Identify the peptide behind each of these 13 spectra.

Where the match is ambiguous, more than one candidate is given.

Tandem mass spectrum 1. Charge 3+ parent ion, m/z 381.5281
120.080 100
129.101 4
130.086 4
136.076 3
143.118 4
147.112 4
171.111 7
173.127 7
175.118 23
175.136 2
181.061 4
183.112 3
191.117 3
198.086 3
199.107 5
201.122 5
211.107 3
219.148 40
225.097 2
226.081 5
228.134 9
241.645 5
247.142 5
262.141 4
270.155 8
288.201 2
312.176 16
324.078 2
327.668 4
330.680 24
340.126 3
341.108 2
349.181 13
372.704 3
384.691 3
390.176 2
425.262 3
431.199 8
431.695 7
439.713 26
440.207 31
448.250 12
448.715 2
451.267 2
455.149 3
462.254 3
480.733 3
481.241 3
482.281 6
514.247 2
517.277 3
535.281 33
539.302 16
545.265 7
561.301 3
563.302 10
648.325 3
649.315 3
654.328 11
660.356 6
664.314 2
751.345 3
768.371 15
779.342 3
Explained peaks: 120.08 F immonium, 143.12 int GL-CO, 171.11 int GL, 175.12 y1, 219.15 a2, 228.13 int VQ, 241.65 y4^2+, 247.14 b2, 270.16 y5^2+, 312.18 y2, 327.67 y6^2+, 384.69 y7^2+, 425.26 y3, 439.71 y8-H2O^2+, 440.21 y8-NH3^2+, 448.72 y8^2+, 482.28 y4, 539.30 y5, 654.33 y6, 751.35 y7-NH3, 768.37 y7
Proposed sequence: FVQNDGGLHR (99%)
Modified residues: none
Order not fixed by the main ion series: F1-V2

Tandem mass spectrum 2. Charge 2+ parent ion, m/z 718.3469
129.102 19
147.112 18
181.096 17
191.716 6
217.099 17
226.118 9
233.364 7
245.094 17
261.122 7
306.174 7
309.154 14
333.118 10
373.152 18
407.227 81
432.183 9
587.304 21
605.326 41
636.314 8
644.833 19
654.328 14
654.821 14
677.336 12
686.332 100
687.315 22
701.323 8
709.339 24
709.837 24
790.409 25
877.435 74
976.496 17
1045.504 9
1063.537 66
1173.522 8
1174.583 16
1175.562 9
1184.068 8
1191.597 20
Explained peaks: 129.10 y1-H2O, 147.11 y1, 181.10 b2-CH4SO, 217.10 a2, 226.12 int PQ, 245.09 b2, 261.12 int PY, 309.15 b3-CH4SO, 373.15 b3, 407.23 y3, 605.33 y5, 636.31 y12-NH3^2+, 644.83 y12^2+, 709.34 prec-H2O^2+, 709.84 prec-NH3^2+, 790.41 y7, 877.44 y8, 1063.54 y10, 1191.60 y11
Proposed sequence: M(+15.99)PQSVSGQPTPYK (99%)
Modified residues: oxidation on M1
Order not fixed by the main ion series: S4-V5, G7-Q8, P9-T10, P11-Y12

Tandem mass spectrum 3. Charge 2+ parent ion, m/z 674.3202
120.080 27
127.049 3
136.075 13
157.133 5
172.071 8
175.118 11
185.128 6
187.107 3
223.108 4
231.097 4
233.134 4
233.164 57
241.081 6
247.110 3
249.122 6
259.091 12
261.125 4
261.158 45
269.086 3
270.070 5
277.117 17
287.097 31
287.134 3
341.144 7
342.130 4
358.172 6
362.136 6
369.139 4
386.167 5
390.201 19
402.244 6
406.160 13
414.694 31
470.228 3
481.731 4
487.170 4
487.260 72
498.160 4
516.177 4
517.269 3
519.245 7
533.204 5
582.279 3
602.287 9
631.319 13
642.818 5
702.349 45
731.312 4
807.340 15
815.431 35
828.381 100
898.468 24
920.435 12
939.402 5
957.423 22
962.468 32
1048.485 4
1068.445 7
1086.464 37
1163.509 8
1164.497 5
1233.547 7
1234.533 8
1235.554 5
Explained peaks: 120.08 F immonium, 175.12 y1, 231.10 int EE-CO, 233.16 a2, 241.08 int EE-H2O, 249.12 int FE-CO, 259.09 int EE, 261.16 b2, 277.12 int FE, 341.14 int DPQ, 342.13 int PED, 390.20 b3, 406.16 int FEE, 414.69 y7^2+, 487.26 y4, 519.25 b4, 602.29 y5, 828.38 y7, 939.40 b8-H2O, 957.42 b8, 1068.45 b9-NH3, 1086.46 y9
Proposed sequence: IFEEPEDPQSR with an M+1 precursor (90%)
Modified residues: none
Order not fixed by the main ion series: I1-F2, P5-E6, Q9-S10

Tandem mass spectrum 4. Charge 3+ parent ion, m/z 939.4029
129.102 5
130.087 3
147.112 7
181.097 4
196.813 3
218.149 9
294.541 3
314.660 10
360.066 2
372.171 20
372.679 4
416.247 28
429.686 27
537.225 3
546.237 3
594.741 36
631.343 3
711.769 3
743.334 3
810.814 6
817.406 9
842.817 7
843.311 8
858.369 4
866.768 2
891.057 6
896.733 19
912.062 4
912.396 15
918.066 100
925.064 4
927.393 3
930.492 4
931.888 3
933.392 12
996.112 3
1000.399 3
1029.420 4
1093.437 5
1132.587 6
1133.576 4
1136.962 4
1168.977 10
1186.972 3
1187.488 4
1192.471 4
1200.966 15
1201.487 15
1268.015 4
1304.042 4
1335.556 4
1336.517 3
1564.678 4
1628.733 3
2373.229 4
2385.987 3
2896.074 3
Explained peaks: 129.10 y1-H2O, 130.09 y1-NH3, 147.11 y1, 218.15 y2, 314.66 b5^2+, 372.17 b6^2+, 416.25 y4, 429.69 b7^2+, 537.23 b9^2+, 594.74 b10^2+, 631.34 y6, 711.77 b12^2+, 743.33 b6, 817.41 y8, 842.82 b14^2+, 843.31 b14^2+ 13C, 858.37 b7, 918.07 prec-CH4SO^3+, 927.39 b8-H2O, 930.49 y9, 933.39 prec-H2O^3+, 1000.40 b17^2+, 1093.44 b19^2+, 1132.59 y11, 1136.96 b20^2+, 1192.47 b21-NH3^2+, 1200.97 b21^2+, 1335.56 b24^2+, 1628.73 y15
Proposed sequence: RRAEDDDSQDSM(+15.99)M(+15.99)DTTIGESQPTAK (99%)
Modified residues: oxidation on M12 and oxidation on M13
Order not fixed by the main ion series: R1-D5, S8-Q9, S11-M12, M13-D14, G18-E19, P22-T23

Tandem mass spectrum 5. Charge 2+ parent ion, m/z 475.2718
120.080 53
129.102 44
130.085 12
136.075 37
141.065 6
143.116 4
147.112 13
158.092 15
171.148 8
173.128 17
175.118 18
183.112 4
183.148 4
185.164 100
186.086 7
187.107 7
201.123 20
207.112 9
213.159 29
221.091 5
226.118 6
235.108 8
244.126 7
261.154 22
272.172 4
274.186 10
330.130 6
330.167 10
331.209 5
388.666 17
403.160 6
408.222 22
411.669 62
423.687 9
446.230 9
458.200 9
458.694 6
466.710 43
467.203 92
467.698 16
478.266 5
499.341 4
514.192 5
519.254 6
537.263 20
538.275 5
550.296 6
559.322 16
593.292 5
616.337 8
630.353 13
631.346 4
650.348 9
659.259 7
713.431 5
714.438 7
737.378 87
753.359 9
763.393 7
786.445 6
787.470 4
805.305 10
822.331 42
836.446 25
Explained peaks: 120.08 F immonium, 129.10 y1-H2O, 130.09 y1-NH3, 147.11 y1, 185.16 a2, 213.16 b2, 244.13 y2-NH3, 261.15 y2, 330.17 int SIE, 408.22 y3, 519.25 y4-H2O, 537.26 y4, 650.35 y5, 737.38 y6, 836.45 y7
Proposed sequence: IVSIEFNK (99%)
Modified residues: none
Order not fixed by the main ion series: none

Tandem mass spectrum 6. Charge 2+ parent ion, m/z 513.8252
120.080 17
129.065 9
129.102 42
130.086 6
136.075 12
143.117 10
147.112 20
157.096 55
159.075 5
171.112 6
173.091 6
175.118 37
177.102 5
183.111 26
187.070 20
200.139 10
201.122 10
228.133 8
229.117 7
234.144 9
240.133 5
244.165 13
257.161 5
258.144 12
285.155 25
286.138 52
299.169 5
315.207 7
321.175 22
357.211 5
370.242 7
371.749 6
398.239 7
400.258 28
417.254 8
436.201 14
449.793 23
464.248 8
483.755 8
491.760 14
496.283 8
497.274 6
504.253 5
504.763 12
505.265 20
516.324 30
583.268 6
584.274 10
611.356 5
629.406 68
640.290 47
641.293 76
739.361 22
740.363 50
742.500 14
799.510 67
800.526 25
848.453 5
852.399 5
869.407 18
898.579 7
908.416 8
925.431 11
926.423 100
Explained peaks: 129.07 b2, 175.12 y1, 200.14 a3, 228.13 b3, 257.16 a4, 285.16 b4, 315.21 y5^2+, 370.24 a5, 371.75 y6^2+, 398.24 b5, 400.26 y7^2+, 417.25 y3, 449.79 y8^2+, 516.32 y4, 629.41 y5, 799.51 y7, 898.58 y8
Proposed sequence: GAVGIIVNKR (99%)
Modified residues: none
Order not fixed by the main ion series: G1-A2, N8-K9

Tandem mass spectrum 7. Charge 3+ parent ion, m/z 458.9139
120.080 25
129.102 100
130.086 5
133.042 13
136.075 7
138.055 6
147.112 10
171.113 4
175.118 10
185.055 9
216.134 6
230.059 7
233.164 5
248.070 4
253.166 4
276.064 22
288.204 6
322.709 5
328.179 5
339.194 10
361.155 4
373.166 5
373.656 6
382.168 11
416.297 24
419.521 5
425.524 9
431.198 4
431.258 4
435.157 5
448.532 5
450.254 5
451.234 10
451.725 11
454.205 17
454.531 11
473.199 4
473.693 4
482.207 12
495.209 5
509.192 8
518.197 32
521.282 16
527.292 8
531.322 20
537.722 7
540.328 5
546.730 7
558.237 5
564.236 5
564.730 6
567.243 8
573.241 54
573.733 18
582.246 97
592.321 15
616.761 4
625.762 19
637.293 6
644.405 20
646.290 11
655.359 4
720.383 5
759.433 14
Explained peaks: 120.08 F immonium, 175.12 y1, 253.17 b2-NH3, 328.18 b5^2+, 450.25 y3, 521.28 y4, 527.29 b4, 592.32 y5, 655.36 b5, 720.38 y6
Proposed sequence: LREQQQAAQFR (90%)
Modified residues: none
Order not fixed by the main ion series: L1-Q4, Q9-F10

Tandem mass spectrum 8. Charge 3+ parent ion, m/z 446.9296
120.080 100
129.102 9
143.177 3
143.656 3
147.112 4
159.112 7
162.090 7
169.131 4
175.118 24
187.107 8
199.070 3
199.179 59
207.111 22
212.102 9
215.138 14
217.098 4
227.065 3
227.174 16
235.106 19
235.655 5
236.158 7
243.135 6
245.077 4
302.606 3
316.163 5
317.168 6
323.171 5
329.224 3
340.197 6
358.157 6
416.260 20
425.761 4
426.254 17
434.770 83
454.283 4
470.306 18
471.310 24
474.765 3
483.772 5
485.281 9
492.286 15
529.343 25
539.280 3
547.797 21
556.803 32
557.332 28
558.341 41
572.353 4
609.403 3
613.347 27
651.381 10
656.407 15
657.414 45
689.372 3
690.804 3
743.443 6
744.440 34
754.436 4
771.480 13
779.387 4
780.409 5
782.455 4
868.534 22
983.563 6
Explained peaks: 175.12 y1, 199.18 a2, 212.10 int PN, 215.14 int LE-CO, 227.07 int ED-H2O, 227.17 b2, 243.14 int LE, 245.08 int ED, 329.22 y5^2+, 340.20 int PNK, 358.16 int LED, 416.26 y3, 426.25 y7-NH3^2+, 434.77 y7^2+, 483.77 y8-NH3^2+, 492.29 y8^2+, 529.34 y4, 547.80 y9-H2O^2+, 556.80 y9^2+, 613.35 y10^2+, 771.48 y6, 868.53 y7, 983.56 y8
Proposed sequence: LLEDPNKLQLR (99%)
Modified residues: none
Order not fixed by the main ion series: Q9-L10

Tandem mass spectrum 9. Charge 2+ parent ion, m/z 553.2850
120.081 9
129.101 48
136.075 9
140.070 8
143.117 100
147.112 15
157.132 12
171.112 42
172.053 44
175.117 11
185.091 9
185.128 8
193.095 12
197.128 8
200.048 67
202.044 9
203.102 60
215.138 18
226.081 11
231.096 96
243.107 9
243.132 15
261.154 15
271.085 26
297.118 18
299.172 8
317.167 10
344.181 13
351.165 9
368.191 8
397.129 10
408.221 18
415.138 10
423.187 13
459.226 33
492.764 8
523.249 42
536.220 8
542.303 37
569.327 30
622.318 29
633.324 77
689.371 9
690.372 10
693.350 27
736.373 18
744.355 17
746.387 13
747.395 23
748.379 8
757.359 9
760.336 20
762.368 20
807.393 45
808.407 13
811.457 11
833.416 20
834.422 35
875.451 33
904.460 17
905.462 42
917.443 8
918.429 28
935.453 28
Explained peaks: 120.08 F immonium, 129.10 y1-H2O, 143.12 a2, 147.11 y1, 171.11 b2, 261.15 y2, 299.17 b3, 408.22 y3, 459.23 y8-H2O^2+, 523.25 y4, 622.32 y5, 693.35 y6, 807.39 y7, 917.44 y8-H2O, 918.43 y8-NH3, 935.45 y8
Proposed sequence: AVQNAVDFNK (99%)
Modified residues: none
Order not fixed by the main ion series: A1-V2

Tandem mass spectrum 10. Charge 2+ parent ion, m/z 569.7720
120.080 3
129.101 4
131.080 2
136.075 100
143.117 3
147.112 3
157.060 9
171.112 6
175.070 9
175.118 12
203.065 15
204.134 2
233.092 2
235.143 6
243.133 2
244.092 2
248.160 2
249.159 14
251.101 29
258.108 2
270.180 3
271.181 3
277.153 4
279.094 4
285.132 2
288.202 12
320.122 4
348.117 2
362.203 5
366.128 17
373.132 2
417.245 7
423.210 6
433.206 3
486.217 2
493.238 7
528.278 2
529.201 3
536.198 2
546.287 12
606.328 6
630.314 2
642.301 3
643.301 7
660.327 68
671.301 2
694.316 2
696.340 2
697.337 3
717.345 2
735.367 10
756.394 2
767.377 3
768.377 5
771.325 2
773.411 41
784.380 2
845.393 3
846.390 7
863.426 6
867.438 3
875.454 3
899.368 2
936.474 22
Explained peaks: 136.08 Y immonium, 175.07 a2, 175.12 y1, 203.07 b2, 243.13 int EI, 244.09 int NE, 249.16 int YL-CO, 251.10 int DY-CO, 277.15 int YL, 279.09 int DY, 288.20 y2, 348.12 b3-H2O, 366.13 b3, 373.13 int NEE, 417.25 y3, 486.22 int LNEE, 528.28 y4-H2O, 546.29 y4, 643.30 y5-NH3, 660.33 y5, 773.41 y6, 936.47 y7
Proposed sequence: SDYLNEEIR (99%)
Modified residues: none
Order not fixed by the main ion series: S1-D2

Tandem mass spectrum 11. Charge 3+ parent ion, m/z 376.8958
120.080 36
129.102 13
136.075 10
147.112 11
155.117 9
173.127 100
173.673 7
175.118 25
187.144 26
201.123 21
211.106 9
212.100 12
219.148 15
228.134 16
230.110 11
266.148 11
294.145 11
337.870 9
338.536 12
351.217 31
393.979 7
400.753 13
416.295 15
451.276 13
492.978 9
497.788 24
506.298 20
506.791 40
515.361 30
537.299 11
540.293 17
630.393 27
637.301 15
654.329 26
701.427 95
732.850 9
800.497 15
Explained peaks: 173.13 int TV-CO, 175.12 y1, 201.12 int TV, 211.11 b2-NH3, 228.13 b2, 351.22 y6^2+, 400.75 y7^2+, 416.30 y3, 451.28 y8^2+, 506.30 y9-H2O^2+, 506.79 y9-NH3^2+, 515.36 y4, 630.39 y5, 701.43 y6, 800.50 y7
Proposed sequence: VQTVADVLKR (99%)
Modified residues: none
Order not fixed by the main ion series: V1-Q2, L8-K9

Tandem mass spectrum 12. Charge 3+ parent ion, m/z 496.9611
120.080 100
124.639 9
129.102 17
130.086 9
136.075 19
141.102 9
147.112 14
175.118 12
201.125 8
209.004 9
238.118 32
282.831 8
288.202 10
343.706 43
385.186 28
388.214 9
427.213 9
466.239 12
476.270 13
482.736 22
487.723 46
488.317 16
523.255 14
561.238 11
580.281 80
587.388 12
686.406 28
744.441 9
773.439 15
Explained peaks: 120.08 F immonium, 129.10 y1-H2O, 130.09 y1-NH3, 147.11 y1, 343.71 y6^2+, 427.21 int ESPL, 476.27 y4, 488.32 b4, 587.39 b5, 686.41 y6, 773.44 y7
Proposed sequence: KLVFVESPLESIK (99%)
Modified residues: none
Order not fixed by the main ion series: K1-F4, P8-L9, E10-I12

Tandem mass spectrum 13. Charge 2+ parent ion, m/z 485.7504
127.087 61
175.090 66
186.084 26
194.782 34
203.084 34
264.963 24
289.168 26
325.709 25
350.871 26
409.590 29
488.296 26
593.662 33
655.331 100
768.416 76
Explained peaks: 175.09 a2, 203.08 b2, 655.33 y4, 768.42 y5
Proposed sequence: AMIFFWR (90%)
Modified residues: none
Order not fixed by the main ion series: A1-M2, F4-R7

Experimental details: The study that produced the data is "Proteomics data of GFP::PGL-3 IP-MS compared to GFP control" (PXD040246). Source species: Caenorhabditis elegans. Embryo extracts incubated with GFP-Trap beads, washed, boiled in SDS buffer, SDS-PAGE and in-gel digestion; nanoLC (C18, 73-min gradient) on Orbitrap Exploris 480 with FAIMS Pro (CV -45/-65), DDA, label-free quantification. The protein sample was treated with trypsin for digestion. Acquisition details: instrument Orbitrap Exploris 480, fragmentation HCD.